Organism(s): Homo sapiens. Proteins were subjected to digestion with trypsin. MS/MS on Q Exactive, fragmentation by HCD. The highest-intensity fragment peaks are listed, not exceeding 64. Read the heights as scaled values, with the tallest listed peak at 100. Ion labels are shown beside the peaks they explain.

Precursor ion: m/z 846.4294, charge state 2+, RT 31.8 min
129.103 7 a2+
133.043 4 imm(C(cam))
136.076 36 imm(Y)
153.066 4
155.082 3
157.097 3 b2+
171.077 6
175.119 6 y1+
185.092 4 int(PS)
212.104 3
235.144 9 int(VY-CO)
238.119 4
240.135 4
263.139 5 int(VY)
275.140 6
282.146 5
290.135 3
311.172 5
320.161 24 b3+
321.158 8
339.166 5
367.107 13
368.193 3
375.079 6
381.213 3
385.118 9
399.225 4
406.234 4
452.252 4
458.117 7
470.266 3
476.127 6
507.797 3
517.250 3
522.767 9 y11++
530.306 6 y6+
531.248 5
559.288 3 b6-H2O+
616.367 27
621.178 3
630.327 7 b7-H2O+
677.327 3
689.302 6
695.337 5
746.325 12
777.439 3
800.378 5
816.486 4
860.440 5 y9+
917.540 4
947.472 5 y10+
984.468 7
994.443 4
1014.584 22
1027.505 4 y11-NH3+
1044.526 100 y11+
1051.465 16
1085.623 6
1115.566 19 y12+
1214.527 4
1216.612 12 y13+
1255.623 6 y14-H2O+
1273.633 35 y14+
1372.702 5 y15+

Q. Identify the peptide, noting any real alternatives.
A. GVYVGTAPSGC(cam)IGGLGAR [99%]

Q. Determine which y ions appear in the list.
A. y1, y6, y9, y10, y11, y12, y13, y14 and y15.

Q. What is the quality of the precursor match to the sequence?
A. Error in ppm: -1.1 (calculated m/z 846.4303).

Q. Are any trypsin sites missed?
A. None.